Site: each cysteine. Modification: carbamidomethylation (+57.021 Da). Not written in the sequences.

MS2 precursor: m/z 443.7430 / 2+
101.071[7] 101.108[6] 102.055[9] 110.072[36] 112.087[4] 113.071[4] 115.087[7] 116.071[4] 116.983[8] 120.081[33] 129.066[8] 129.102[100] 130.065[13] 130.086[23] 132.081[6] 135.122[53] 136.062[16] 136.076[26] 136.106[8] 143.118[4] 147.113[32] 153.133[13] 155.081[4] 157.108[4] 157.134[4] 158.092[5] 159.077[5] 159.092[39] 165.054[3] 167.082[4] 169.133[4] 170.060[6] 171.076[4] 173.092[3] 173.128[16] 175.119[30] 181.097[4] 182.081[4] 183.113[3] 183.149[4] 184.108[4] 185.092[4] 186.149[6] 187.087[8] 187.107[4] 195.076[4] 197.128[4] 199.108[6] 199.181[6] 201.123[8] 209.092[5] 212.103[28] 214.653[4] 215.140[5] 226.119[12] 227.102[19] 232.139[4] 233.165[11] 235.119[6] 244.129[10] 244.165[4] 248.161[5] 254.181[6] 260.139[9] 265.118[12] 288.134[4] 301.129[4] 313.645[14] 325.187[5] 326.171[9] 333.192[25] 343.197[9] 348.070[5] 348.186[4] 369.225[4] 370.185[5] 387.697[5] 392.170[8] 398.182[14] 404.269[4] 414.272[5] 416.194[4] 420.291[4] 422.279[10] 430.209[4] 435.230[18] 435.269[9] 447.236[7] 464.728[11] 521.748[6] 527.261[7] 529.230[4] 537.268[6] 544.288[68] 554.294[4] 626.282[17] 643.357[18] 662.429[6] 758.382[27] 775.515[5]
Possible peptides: {"KDVPNWK": "high, 99%"}
PTMs: none; Elemental formula: C41H63N11O11; Mass error: +0.7 ppm; Matched intensity: 41%; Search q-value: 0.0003; Source protein: NADH dehydrogenase [ubiquinone] 1 alpha subcomplex subunit 13 (Ndufa13, Q9ERS2); Location: 99-105; Taxon: Mus musculus; Measured neutral mass: 885.471 Da; Peptide ends: one end was not made by the enzyme
Ions assigned: 147.113 is y1; 333.192 is y2; 447.236 is y3; 544.288 is y4; 643.357 is y5; 758.382 is y6; 244.129 is b2; 343.197 is b3; 554.294 is b5; 129.102 is y1-18; 130.086 is y1-17; 430.209 is y3-17; 527.261 is y4-17; 226.119 is b2-18; 227.102 is b2-17; 325.187 is b3-18; 326.171 is b3-17; 537.268 is b5-17; 101.108 is a1; 435.230 is parent-17^2+; 398.182 is int. PNW; 159.092 is W immonium

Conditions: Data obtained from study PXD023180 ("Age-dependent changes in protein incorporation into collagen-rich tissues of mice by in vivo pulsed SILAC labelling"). The sample material stems from Mus musculus. Conditions of this sample: treatment: pulsed SILAC heavy lysine diet. The digesting enzyme was trypsin. Note that fragmentation was by HCD.